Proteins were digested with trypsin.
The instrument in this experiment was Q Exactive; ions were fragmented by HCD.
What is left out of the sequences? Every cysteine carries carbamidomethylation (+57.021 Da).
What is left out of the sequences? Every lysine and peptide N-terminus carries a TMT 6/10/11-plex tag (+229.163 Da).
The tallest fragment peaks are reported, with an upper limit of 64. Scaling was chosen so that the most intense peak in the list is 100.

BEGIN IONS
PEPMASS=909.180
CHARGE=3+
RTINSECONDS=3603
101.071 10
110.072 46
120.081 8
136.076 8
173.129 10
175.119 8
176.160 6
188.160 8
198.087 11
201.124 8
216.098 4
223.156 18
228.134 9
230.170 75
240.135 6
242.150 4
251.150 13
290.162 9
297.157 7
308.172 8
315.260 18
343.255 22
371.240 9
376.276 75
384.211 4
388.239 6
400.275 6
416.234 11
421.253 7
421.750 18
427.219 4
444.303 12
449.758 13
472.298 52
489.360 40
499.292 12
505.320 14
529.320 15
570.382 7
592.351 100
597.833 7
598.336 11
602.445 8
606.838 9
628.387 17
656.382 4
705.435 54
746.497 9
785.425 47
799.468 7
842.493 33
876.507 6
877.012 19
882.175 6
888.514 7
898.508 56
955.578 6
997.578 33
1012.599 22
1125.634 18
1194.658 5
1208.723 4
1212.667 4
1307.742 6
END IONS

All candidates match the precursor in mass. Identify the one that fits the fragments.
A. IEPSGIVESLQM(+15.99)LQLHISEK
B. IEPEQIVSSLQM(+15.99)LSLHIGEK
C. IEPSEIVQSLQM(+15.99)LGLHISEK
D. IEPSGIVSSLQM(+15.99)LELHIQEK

It's C: IEPSEIVQSLQM(+15.99)LGLHISEK.

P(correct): 99%
Peak identities: y3 = 592.351 | y1 = 376.276 | intact tag = 230.170 | b6 = 898.508 | y4 = 705.435 | b2 = 472.298 | b5 = 785.425 | immonium H = 110.072 | b7 = 997.578 | y5 = 842.493 | b1 = 343.255 | y7 = 1012.599 | internal LH-CO = 223.156 | b8 = 1125.634 | y5^2 = 421.750 | a1 = 315.260 | a4 = 628.387 | y2 = 505.320 | internal LH = 251.150 | a2 = 444.303 | internal QS-H2O = 198.087 | internal SL-CO = 173.129 | immonium Q = 101.071 | internal VQ = 228.134 | internal GLH = 308.172 | internal SL = 201.124 | internal LGLH = 421.253 | y6 = 955.578 | b10-H2O = 1307.742 | b9-H2O = 1194.658 | y9-CH4SO = 1208.723 | internal QS = 216.098 | internal LQ = 242.150 | b4 = 656.382 | b9 = 1212.667 | internal PSEI = 427.219